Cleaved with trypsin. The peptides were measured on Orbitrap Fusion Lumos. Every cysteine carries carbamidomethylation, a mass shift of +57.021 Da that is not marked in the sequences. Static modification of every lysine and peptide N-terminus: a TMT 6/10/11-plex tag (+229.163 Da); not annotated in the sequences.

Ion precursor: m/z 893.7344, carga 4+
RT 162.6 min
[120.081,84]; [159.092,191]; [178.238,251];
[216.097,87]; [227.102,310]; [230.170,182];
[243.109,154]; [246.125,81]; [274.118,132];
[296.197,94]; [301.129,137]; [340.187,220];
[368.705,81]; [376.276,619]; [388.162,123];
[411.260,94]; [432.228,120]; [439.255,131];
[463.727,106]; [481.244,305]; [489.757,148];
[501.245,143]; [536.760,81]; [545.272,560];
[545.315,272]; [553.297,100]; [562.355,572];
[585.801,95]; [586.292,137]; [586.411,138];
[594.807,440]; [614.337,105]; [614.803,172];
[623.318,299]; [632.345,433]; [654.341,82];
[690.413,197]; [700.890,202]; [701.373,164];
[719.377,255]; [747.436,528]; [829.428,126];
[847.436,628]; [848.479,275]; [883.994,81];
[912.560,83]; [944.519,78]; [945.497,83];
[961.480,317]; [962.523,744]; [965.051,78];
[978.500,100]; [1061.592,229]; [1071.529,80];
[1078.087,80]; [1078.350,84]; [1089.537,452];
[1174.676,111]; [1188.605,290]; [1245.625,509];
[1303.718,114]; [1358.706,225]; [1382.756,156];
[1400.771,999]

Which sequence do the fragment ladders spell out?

A neutral mass of 3570.908 Da follows from the precursor at m/z 893.7344 with charge 4+.

y ions read from the C-terminal end; the starting point is water plus a proton (19.018):
y1 376.276: +357.258 = K(+229.16)
y2 562.355: +186.079 = W
y3 690.413: +128.058 = Q
y4 747.436: +57.023 = G
y5 848.479: +101.043 = T
y6 962.523: +114.044 = N
y7 1061.592: +99.069 = V
y8 1174.676: +113.084 = L/I
y9 1303.718: +129.042 = E
y10 1400.771: +97.053 = P
Last y -> MH+ (whole peptide): 2171.14 = an unassigned stretch

b series read N-terminus first; origin at a proton (1.007):
b2 432.228: +431.221 = maybe A + M, or D + S, after taking off the terminal +229.16; order not shown
b3 545.315: +113.087 = L/I
b4 632.345: +87.030 = S
b5 719.377: +87.032 = S
b6 847.436: +128.059 = Q
b7 961.480: +114.044 = N
b8 1089.537: +128.057 = Q
b9 1188.605: +99.068 = V
b10 1245.625: +57.020 = G
b11 1358.706: +113.081 = L/I

The complement of y 1400.771 lies 813.45 from b 1358.706: an unassigned stretch

Result: [431.221 Da]LSSQNQVGL[813.45 Da]PELVNTGQWK, incomplete where a mass is shown. L = Leu or Ile.

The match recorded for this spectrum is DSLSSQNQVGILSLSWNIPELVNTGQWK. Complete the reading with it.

431.221: (tmt)-DS, 431.222 by calculation
813.45: LSLSWNI, 813.438 by calculation
Total: 3570.909 Da calculated, 3570.908 Da from the precursor.

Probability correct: 0.99
Fragment ions: y10 (1400.77), y6 (962.52), b6 (847.44), y1 (376.28), y2 (562.36), y4 (747.44), b10 (1245.63), b8 (1089.54), b4 (632.35), b7 (961.48), int PE (227.10), b9 (1188.61), y5 (848.48), b3 (545.32), b5 (719.38), y7 (1061.59), b11 (1358.71), int IPE (340.19), y10++ (700.89), y3 (690.41), immonium W (159.09), intact tag (230.17), y10-H2O (1382.76), int QN (243.11), int LSWN (501.25), int WN (301.13), int SW (274.12), int PELV (439.26), b6-H2O (829.43), int SWN (388.16), b2 (432.23), y9 (1303.72), y8 (1174.68), b4-H2O (614.34), int PELVN (553.30), int SQ (216.10), y6-NH3 (945.50), int PELVNT (654.34), int SW-CO (246.13), b8-H2O (1071.53), y6-H2O (944.52)